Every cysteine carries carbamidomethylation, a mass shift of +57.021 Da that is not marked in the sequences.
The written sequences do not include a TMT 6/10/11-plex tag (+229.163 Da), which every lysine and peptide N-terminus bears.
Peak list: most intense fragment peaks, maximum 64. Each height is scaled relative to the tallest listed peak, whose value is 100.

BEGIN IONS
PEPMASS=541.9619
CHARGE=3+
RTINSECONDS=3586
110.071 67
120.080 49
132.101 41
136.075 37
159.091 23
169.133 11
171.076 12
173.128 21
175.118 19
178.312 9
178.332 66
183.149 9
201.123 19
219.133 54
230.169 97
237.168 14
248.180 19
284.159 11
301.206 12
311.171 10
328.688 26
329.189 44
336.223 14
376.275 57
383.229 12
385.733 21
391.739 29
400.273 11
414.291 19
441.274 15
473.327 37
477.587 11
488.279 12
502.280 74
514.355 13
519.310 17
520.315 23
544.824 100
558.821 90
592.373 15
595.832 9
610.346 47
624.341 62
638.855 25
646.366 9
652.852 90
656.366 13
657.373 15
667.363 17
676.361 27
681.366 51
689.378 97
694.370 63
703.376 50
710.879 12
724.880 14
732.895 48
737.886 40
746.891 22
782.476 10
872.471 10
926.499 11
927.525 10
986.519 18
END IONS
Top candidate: YSGRPVNLMGTSL (confidence 0.99)
Mods: only the fixed ones
Elemental formula: C68[13C]4H119N18[15N]O21S
Theoretical neutral mass: 1622.8653 Da
Error: -0.9 ppm
From protein: CDK5 regulatory subunit-associated protein 3 (CDK5RAP3, Q96JB5)
Position in protein: 494-506
Precursor neutral mass: 1622.864 Da
Interpreted peaks: whole tag 230.169; b10^2 652.852; b8^2 558.821; b7^2 502.280; b11-H2O^2 694.370; b9^2 624.341; y2 219.133; b11^2 703.376; y1 132.101; b12-H2O^2 737.886; immonium Y 136.075; b4-NH3 676.361; b12^2 746.891; y2-H2O 201.123; b7-NH3 986.519; internal PVN 311.171

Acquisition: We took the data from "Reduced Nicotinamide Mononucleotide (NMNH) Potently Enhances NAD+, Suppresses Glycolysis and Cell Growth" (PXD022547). The sample under study is from Homo sapiens. The sample: material: cultured cells. Proteolysis: trypsin. MS instrument: Orbitrap Fusion Lumos | fragmentation: HCD.